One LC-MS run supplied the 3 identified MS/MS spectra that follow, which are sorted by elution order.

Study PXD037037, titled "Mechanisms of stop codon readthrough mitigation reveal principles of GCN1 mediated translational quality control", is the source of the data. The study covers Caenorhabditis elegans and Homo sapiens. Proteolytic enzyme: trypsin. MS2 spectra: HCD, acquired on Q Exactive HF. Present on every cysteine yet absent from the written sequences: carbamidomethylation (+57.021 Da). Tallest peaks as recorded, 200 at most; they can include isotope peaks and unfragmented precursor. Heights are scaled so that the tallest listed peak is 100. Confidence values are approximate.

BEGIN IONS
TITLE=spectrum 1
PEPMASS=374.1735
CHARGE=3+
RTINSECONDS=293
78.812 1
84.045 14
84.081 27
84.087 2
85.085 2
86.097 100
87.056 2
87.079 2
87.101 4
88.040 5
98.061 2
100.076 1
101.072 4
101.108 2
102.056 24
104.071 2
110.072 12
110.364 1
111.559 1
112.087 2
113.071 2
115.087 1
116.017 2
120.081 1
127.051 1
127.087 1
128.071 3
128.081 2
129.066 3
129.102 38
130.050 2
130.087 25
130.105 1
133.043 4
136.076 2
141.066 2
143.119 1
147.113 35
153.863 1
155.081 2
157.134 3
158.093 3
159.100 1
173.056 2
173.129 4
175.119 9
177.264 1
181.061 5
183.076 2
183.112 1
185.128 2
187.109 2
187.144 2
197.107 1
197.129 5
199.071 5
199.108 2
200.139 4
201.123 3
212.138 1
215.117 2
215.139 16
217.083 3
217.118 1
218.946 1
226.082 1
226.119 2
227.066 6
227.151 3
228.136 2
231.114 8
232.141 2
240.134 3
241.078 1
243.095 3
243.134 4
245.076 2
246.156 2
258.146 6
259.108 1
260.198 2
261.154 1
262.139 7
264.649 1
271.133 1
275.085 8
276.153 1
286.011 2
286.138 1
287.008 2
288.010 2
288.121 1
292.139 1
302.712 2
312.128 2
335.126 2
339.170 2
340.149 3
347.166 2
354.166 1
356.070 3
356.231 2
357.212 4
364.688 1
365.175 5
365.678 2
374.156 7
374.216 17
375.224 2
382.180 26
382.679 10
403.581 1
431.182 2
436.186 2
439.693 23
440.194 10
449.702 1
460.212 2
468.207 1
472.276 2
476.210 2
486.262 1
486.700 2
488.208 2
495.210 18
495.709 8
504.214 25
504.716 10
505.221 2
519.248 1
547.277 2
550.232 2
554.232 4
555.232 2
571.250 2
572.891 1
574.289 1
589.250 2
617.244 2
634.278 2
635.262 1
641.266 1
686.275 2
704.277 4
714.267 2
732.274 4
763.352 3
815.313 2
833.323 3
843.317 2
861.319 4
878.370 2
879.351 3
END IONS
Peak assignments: 84.045 = imm E-H2O | 84.081 = imm K-NH3 | 85.085 = imm K-NH3 M+1 | 86.097 = imm L/I | 87.056 = imm N | 87.101 = imm L/I M+1 | 88.040 = imm D | 101.108 = imm K | 102.056 = imm E | 112.087 = imm R-NH3 | 129.102 = y1-H2O | 130.087 = y1-NH3 | 130.105 = y1-H2O M+1 | 133.043 = imm C(cam) | 147.113 = y1 | 173.056 = int(DG) | 215.139 = a2 | 217.083 = int(ED-CO) | 227.066 = int(ED-H2O) | 243.134 = b2 | 245.076 = int(ED) | 258.146 = y2-H2O | 276.153 = y2 | 340.149 = b3-H2O | 382.180 = y6++ | 382.679 = y6++ M+1 | 431.182 = y7-NH3++ | 436.186 = y3 | 439.693 = y7++ | 440.194 = y7++ M+1 | 495.210 = y8-H2O++ | 495.709 = y8-H2O++ M+1 | 504.214 = y8++ | 504.716 = y8++ M+1 | 505.221 = y8++ M+2 | 550.232 = y4 | 763.352 = y6
Call: LEDGRNCEK (very high)
PTMs: only the fixed ones
Molecular formula: C43H73N15O18S
Calculated monoisotopic mass: 1119.4979 Da

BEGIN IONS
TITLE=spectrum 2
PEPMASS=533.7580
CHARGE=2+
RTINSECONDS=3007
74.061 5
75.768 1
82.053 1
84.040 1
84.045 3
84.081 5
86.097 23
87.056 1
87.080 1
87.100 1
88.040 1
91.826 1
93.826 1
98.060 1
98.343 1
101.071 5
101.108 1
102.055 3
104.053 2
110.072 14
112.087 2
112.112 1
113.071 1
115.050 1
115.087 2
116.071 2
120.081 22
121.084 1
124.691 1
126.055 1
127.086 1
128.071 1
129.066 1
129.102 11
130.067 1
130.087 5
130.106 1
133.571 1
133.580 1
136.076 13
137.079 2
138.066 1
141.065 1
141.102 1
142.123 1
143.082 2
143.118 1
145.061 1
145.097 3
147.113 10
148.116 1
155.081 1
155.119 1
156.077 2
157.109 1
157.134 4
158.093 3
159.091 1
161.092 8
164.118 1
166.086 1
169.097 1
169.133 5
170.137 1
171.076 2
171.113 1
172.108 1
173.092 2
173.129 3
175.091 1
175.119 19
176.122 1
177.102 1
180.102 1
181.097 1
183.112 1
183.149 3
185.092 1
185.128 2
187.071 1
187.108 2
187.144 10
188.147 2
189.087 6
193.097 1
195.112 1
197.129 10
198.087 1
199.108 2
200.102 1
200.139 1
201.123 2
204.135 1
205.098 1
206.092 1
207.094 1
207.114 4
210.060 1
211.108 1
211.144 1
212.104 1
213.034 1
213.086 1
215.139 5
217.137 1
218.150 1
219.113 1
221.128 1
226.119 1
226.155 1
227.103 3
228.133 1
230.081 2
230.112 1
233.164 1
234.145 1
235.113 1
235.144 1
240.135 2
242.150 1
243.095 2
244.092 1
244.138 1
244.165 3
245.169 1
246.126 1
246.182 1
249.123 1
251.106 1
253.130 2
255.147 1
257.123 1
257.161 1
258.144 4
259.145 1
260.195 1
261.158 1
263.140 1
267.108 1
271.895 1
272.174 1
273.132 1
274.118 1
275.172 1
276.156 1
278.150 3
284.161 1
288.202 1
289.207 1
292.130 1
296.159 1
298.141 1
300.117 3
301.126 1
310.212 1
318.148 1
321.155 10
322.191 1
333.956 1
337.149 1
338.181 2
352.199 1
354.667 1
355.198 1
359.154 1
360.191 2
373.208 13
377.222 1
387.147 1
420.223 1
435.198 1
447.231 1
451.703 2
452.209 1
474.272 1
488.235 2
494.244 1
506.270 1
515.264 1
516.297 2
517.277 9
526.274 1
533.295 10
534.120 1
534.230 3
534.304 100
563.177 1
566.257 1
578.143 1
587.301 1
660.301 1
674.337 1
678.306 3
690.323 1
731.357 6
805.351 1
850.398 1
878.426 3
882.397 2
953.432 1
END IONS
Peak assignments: 74.061 = a1 | 84.045 = imm E-H2O | 84.081 = imm K-NH3 | 88.040 = imm D | 101.108 = imm K | 102.055 = imm E | 120.081 = imm F | 121.084 = imm F M+1 | 129.102 = y1-H2O | 130.087 = y1-NH3 | 130.106 = y1-H2O M+1 | 147.113 = y1 | 148.116 = y1 M+1 | 161.092 = a2 | 171.076 = b2-H2O | 189.087 = b2 | 258.144 = y2-H2O | 259.145 = y2-H2O M+1 | 274.118 = int(SFG-H2O) | 276.156 = y2 | 292.130 = int(SFG) | 318.148 = b3-H2O | 355.198 = y3-H2O | 359.154 = int(GSVD) | 373.208 = y3 | 488.235 = y4 | 587.301 = y5 | 674.337 = y6 | 731.357 = y7 | 878.426 = y8
Call: TSFGSVDPEK (very high)
PTMs: none
Molecular formula: C46H71N11O18
Calculated monoisotopic mass: 1065.4979 Da

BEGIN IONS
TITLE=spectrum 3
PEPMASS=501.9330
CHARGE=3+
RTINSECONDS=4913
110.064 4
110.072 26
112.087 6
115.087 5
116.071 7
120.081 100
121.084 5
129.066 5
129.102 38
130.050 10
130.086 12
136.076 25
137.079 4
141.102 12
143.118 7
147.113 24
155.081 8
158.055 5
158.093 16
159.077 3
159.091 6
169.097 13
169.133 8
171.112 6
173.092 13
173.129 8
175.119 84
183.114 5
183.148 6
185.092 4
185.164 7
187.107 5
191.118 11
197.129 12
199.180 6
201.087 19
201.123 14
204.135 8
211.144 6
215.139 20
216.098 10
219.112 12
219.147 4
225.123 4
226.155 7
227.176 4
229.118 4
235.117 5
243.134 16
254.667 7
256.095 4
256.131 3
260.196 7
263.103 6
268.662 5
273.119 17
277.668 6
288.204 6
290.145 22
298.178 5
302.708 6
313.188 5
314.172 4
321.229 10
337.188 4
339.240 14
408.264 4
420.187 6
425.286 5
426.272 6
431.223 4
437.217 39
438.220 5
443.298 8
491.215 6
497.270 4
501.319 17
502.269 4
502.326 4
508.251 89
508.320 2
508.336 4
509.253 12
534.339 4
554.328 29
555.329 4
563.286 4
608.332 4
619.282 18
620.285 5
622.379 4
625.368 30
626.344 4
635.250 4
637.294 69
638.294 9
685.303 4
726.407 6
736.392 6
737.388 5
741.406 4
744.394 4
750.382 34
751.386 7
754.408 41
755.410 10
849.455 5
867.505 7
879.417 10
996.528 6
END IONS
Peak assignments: 112.087 = imm R-NH3 | 120.081 = imm F | 121.084 = imm F M+1 | 158.093 = y1-NH3 | 173.092 = int(AE-CO) | 173.129 = int(LS-CO) | 175.119 = y1 | 183.114 = int(LS-H2O) | 183.148 = int(PL-CO) | 201.087 = int(AE) | 201.123 = int(LS) | 211.144 = int(PL) | 215.139 = int(EL-CO) | 216.098 = int(SQ) | 219.112 = y3++ | 225.123 = int(EL-H2O) | 226.155 = b2 | 243.134 = int(EL) | 263.103 = int(FD) | 268.662 = b5-H2O++ | 273.119 = y2-NH3 | 277.668 = b5++ | 290.145 = y2 | 298.178 = int(PLS) | 313.188 = b6++ | 314.172 = int(AEL) | 321.229 = b3-H2O | 339.240 = b3 | 408.264 = b4-H2O | 420.187 = y3-NH3 | 426.272 = b4 | 437.217 = y3 | 438.220 = y3 M+1 | 497.270 = int(PLSQA) | 508.251 = y4 | 509.253 = y4 M+1 | 554.328 = b5 | 555.329 = b5 M+1 | 608.332 = b6-NH3 | 619.282 = y5-H2O | 620.285 = y5-H2O M+1 | 625.368 = b6 | 637.294 = y5 | 638.294 = y5 M+1 | 736.392 = b7-H2O | 750.382 = y6 | 751.386 = y6 M+1 | 754.408 = b7 | 755.410 = b7 M+1 | 867.505 = b8 | 879.417 = y7 | 996.528 = b9
Call: KPLSQAELEAFDR (very high)
PTMs: none
Molecular formula: C66H106N18O22
Calculated monoisotopic mass: 1502.7729 Da